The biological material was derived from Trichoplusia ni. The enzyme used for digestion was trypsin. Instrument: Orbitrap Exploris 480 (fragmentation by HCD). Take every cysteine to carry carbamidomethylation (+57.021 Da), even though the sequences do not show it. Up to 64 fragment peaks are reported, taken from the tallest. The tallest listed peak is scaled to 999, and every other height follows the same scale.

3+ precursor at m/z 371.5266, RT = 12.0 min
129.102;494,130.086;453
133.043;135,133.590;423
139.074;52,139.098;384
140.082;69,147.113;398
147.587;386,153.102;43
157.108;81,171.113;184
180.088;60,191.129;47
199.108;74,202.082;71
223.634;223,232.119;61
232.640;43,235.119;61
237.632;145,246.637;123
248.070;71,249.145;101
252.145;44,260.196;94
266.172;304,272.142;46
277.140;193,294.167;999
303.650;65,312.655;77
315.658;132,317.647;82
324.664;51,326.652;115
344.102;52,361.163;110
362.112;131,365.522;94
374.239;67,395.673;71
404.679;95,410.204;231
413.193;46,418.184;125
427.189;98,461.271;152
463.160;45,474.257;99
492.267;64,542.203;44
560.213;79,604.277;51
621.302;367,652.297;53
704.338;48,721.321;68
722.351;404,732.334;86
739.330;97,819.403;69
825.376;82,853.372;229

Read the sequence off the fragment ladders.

Precursor: m/z 371.5266; charge: 3+; neutral mass: 1111.558 Da.

Stepping through the y ions from the C-terminus, beginning from water plus a proton (19.018):
y1 147.113: +128.095 = K
y2 260.196: +113.083 = L/I
y3 374.239: +114.043 = N
y4 461.271: +87.032 = S
y5 621.302: +160.031 = C(+57.02)
y6 722.351: +101.049 = T
y7 819.403: +97.052 = P
What is left from the last y ion to MH+: 293.16 = tentatively H + R, order unknown

For the b series, read from the N-terminus and start from a proton (1.007):
b2 294.167: +293.160 = tentatively H + R, order unknown
b4 492.267: +198.100 = tentatively P + T, order unknown
b5 652.297: +160.030 = C(+57.02)
b6 739.330: +87.033 = S
b7 853.372: +114.042 = N
Final b -> MH+ less water: 241.18 = tentatively K + L/I, order unknown

The steps fix [293.160 Da]PTCSNLK, where a mass stands for residues that they leave open. L is written for L/I.

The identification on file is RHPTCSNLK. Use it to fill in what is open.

RH accounts for the 293.160 gap (calc. 293.160).
Its calculated mass is 1111.556 Da, and the precursor gives 1111.558.

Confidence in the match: 99%
Interpreted peaks:
129.102,y1-H2O
130.086,y1-NH3
133.043,immonium C(cam)
139.074,b2-NH3 2+
147.113,y1
147.587,b2 2+
171.113,internal PT-CO
199.108,internal PT
202.082,internal SN
235.119,internal HP
237.632,b4-H2O 2+
246.637,b4 2+
248.070,internal CS
260.196,y2
266.172,a2
277.140,b2-NH3
294.167,b2
317.647,b5-H2O 2+
326.652,b5 2+
344.102,internal CSN-H2O
361.163,b6-H2O 2+
362.112,internal CSN
365.522,prec-H2O 3+
374.239,y3
410.204,y7 2+
418.184,b7-H2O 2+
427.189,b7 2+
461.271,y4
463.160,internal TCSN
474.257,b4-H2O
492.267,b4
560.213,internal PTCSN
604.277,y5-NH3
621.302,y5
652.297,b5
704.338,y6-H2O
721.321,b6-H2O
722.351,y6
739.330,b6
819.403,y7
825.376,a7
853.372,b7